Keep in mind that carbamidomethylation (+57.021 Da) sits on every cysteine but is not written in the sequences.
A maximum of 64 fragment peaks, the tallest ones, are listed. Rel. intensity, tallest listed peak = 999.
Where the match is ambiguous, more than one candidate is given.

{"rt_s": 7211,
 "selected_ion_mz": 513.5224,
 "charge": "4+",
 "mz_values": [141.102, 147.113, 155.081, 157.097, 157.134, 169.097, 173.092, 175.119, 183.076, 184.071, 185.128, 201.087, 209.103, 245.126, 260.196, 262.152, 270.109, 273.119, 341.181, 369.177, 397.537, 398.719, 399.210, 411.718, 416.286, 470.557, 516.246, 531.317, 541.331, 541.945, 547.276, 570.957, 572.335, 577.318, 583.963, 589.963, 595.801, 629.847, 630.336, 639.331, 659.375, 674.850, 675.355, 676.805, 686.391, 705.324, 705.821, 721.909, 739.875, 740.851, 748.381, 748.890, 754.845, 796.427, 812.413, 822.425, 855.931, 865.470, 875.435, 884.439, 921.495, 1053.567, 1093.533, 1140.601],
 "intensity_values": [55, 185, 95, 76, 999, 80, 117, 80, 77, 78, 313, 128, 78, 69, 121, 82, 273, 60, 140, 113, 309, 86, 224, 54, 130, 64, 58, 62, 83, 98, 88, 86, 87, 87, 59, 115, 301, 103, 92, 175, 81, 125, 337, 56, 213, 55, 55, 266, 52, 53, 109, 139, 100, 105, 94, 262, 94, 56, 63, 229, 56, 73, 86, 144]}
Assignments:
| m/z | ion |
|---|---|
| 147.113 | y1 +K |
| 260.196 | y2 +L |
| 416.286 | y4 +GV |
| 531.317 | y5 +D |
| 659.375 | y6 +Q |
| 796.427 | y7 +H |
| 398.719 | y7 2+ |
| 1053.567 | y10 +SGI |
| 1140.601 | y11 +S |
| 639.331 | y12 2+ +H |
| 674.850 | y13 2+ +A |
| 748.381 | y14 2+ +F |
| 812.413 | y16 2+ +GA |
| 541.945 | y16 3+ |
| 855.931 | y17 2+ +S |
| 570.957 | y17 3+ |
| 884.439 | y18 2+ +G |
| 589.963 | y18 3+ |
| 185.128 | b2 +AI |
| 739.875 | y14-NH3 2+ |
| 875.435 | y18-H2O 2+ |
| 157.134 | a2 |
| 157.097 | int(VG) |
| 209.103 | int(AH) |
| 273.119 | int(GSGA) |
ID: AIVGSGAFAHSSGIHQDGVLK
How sure: 0.99
Elemental formula: C90H143N27O28
Theoretical neutral mass: 2050.0596 Da
Mass error: +0.4 ppm
Intensity explained: 44%
Backbone bonds with an ion: 15 of 20
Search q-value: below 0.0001
Protein's organism: Escherichia coli
Observed mass: 2050.060 Da
Residues whose order the peaks leave open: A1-I2, G6-A7, S12-I14, G18-V19
Another precursor seems to contribute: EAFPGDVFYLHSR (3+, m/z 513.25): y1 175.119, b2 201.087, y2 262.152, y3 399.210, y5 675.355, y6 822.425, y7 921.495

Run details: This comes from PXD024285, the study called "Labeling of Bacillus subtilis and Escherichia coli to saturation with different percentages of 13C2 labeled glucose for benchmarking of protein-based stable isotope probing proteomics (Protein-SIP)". Organisms in this study: Escherichia coli and Bacillus subtilis subsp. subtilis 6051-HGW. Sample details: strain: K12; material: cells; medium: M9 minimal medium with glucose; treatment: glucose-2-13C labeling; dose: 0% 13C2 glucose (natural abundance). For digestion, trypsin was used. The fragmentation method was HCD, and the measurements were made on Q Exactive Plus.